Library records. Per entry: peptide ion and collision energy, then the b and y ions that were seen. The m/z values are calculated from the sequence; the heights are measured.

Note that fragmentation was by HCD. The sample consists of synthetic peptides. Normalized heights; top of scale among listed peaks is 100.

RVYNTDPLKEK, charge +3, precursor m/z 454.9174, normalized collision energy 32
147.113 8 y1
256.177 27 b2
267.145 3 b4 2+
276.155 16 y2
307.697 50 y5 2+
317.669 3 b5 2+
365.211 2 y6 2+
404.250 32 y3
419.240 54 b3
517.334 30 y4
533.283 77 b4
608.820 2 b10 2+
614.387 100 y5
634.331 26 b5
729.414 8 y6
749.358 56 b6
830.462 3 y7
959.495 2 b8

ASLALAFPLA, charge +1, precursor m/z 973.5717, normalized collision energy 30
159.076 5 b2
203.139 12 y2
272.160 39 b3
300.192 100 y3
343.198 52 b4
447.260 65 y4
456.282 53 b5
527.319 52 b6
674.387 12 b7
771.440 5 b8

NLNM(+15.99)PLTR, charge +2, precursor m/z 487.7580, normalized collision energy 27
175.119 7 y1
228.134 44 b2
243.655 1 y4 2+
276.167 10 y2
317.173 5 y5 2+
342.177 12 b3
374.195 14 y6 2+
389.251 4 y3
430.737 12 y7 2+
486.303 96 y4
489.213 12 b4
633.339 33 y5
747.382 100 y6
860.466 2 y7

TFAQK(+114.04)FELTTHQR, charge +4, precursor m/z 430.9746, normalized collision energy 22
220.622 2 y3 2+
249.123 24 b2
271.146 3 y4 2+
303.178 4 y2
320.160 5 b3
321.670 6 y5 2+
344.514 2 y8 3+
345.682 3 b5 2+
378.212 18 y6 2+
419.216 2 b6 2+
425.226 12 y9 3+
440.236 5 y3
442.733 23 y7 2+
448.219 3 b4
467.913 6 y10 3+
483.738 1 b7 2+
491.592 100 y11 3+
516.267 39 y8 2+
540.615 26 y12 3+
541.284 17 y4
637.336 18 y9 2+
642.332 9 y5
690.357 3 b5
701.365 4 y10 2+
736.884 2 y11 2+
755.416 4 y6
884.458 1 y7